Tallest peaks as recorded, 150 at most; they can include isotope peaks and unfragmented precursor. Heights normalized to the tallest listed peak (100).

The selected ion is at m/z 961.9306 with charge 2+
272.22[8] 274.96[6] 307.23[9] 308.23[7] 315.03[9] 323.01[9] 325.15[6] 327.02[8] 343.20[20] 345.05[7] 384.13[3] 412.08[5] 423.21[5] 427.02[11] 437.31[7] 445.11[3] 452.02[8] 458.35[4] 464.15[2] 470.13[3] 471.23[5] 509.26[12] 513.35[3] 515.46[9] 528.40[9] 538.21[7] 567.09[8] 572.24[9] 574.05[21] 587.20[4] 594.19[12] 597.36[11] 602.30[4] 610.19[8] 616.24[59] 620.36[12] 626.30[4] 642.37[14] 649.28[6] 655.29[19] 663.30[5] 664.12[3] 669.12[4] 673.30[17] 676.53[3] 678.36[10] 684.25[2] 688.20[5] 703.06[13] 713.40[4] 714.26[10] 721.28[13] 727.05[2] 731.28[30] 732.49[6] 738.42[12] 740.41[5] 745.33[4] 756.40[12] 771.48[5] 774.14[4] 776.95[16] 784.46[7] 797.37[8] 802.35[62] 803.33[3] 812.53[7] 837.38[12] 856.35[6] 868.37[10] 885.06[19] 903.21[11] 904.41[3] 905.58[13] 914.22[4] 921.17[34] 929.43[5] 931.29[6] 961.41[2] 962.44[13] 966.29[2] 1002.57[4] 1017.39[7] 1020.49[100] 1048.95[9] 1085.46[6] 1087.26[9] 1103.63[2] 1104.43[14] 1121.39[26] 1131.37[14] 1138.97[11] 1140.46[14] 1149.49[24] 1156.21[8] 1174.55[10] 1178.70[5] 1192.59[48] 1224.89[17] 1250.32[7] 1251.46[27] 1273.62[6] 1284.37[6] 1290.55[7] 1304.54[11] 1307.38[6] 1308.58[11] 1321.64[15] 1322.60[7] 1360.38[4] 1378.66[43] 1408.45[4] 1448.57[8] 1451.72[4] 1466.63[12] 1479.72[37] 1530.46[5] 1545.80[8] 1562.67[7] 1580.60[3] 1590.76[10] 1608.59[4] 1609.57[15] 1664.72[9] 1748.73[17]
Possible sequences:
- NEAETGATEAFADTGDAPR | 99%
Modified residues: none
Explained intensity: 47%
Bonds covered: 15 of 18
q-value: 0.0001
Protein match: Nuclear migration protein nudC (LDBPK_140460, A0A3S5H6R4)
Residues: 131-149
Organism: Leishmania donovani
Residues whose order the peaks leave open: N1-A3, A10-F11
Peak identities: 272.22 (y2); 315.03 (b3); 325.15 (y3-H2O); 343.20 (y3); 458.35 (y4); 602.30 (b6); 616.24 (y6); 655.29 (b7-H2O); 673.30 (b7); 713.40 (y7-H2O); 714.26 (y7-NH3); 731.28 (y7); 740.41 (y15++); 756.40 (b8-H2O); 802.35 (y8); 803.33 (y8 isotope); 1020.49 (y10); 1103.63 (b11-H2O); 1104.43 (b11-NH3); 1121.39 (b11); 1149.49 (y11); 1174.55 (b12-H2O); 1192.59 (b12); 1290.55 (b13-NH3); 1304.54 (y13-NH3); 1321.64 (y13); 1322.60 (y13 isotope); 1378.66 (y14); 1408.45 (b14); 1448.57 (b15-NH3); 1479.72 (y15); 1562.67 (b16-H2O); 1580.60 (b16); 1590.76 (y16-H2O); 1748.73 (b18)

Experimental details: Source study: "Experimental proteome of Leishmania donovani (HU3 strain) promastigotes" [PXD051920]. Species sampled: Leishmania donovani. The sample: strain: HU3; material: promastigote cells; time: mid-logarithmic growth phase; medium: RPMI with 10% fetal bovine serum and hemin. enzyme=trypsin. Measured on LTQ Orbitrap Velos. Low-resolution MS/MS; allow 0.5 m/z on fragment masses.